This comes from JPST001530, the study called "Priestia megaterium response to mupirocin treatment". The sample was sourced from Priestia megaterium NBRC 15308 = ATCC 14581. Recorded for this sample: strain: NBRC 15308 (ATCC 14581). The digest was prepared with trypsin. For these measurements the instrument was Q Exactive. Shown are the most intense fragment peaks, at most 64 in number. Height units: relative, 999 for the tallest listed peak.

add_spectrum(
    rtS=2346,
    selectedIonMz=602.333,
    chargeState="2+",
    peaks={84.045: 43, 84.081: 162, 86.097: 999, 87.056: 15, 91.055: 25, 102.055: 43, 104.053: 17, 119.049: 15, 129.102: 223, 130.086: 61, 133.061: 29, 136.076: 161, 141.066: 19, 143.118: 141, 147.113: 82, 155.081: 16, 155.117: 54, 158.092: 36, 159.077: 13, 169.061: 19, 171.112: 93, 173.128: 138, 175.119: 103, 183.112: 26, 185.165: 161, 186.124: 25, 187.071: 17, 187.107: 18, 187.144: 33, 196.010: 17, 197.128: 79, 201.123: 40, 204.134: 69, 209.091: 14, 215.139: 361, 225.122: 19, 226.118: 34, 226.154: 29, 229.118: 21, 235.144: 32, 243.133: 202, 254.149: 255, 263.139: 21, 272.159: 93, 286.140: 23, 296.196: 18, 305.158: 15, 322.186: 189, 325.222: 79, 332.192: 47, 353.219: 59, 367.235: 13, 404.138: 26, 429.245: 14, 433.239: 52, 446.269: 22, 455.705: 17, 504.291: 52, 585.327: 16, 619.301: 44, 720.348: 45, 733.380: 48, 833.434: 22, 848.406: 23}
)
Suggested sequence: GLTVLTGETGAGK
Match probability: 99%
Modifications: none | Chemical formula: C51H90N14O19 | Monoisotopic mass: 1202.6507 Da | Matched intensity: 68% | Protein's organism: Priestia megaterium | Residues the ladder does not order: G1-L2, G7-E8, G10-A11
Assignments:
ion	m/z
imm L/I	86.097
int LT	215.139
b3-H2O	254.149
y1-H2O	129.102
imm K-NH3	84.081
a2	143.118
int TV-CO	173.128
b3	272.159
b2	171.112
y1	147.113
int LT-H2O	197.128
y2	204.134
y1-NH3	130.086
b4-H2O	353.219
y5	433.239
y4	332.192
y8	720.348
y7	619.301
imm E-H2O	84.045
imm E	102.055
int TV	201.123
int LT-CO	187.144
int TV-H2O	183.112
y2-H2O	186.124
y9	833.434
int TG-H2O	141.066
int GE-H2O	169.061
y2-NH3	187.107
int GE	187.071
int TG	159.077